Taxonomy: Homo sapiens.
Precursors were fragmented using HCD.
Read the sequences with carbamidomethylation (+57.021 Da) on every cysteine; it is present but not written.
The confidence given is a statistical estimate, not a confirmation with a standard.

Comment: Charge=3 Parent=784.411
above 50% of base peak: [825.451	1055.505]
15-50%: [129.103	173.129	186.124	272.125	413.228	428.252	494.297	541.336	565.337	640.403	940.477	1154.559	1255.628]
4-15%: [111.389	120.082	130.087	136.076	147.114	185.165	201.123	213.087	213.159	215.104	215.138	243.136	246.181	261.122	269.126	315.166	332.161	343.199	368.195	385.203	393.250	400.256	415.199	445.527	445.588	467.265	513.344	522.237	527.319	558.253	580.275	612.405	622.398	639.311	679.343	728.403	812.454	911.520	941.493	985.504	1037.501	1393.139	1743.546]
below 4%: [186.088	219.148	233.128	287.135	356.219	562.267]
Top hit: GKEILVGDVGQTVDDPYATFVK
Reliability: very strong, 99%
Matched intensity: 87%
Bond coverage: 18 of 21
Precursor neutral mass: 2350.211 Da
Order not shown by the fragments: G1-K2, G7-D8, G10-Q11
Fragment assignments:
  147.11 y1+
  246.18 y2+
  393.25 y3+
  494.30 y4+
  565.34 y5+
  728.40 y6+
  825.45 y7+
  413.23 y7++
  940.48 y8+
  1055.51 y9+
  1154.56 y10+
  1255.63 y11+
  186.12 b2+
  315.17 b3+
  428.25 b4+
  541.34 b5+
  640.40 b6+
  812.45 b8+
  911.52 b9+
  129.10 y1-H2O+
  130.09 y1-NH3+
  1037.50 y9-H2O+
  622.40 b6-H2O+
  400.26 a4+
  612.41 a6+
  173.13 TV-CO internal
  185.17 LV-CO internal
  186.09 GQ internal
  201.12 TV internal
  213.09 DP internal
  213.16 LV internal
  215.10 DV internal
  215.14 EI-CO internal
  233.13 PY-CO internal
  243.14 EI internal
  261.12 PY internal
  269.13 GQT-H2O internal
  272.13 VGD internal
  287.14 GQT internal
  332.16 PYA internal
  356.22 EIL internal
  580.28 PYATF internal
  679.34 PYATFV internal
  120.08 imm. F
  136.08 imm. Y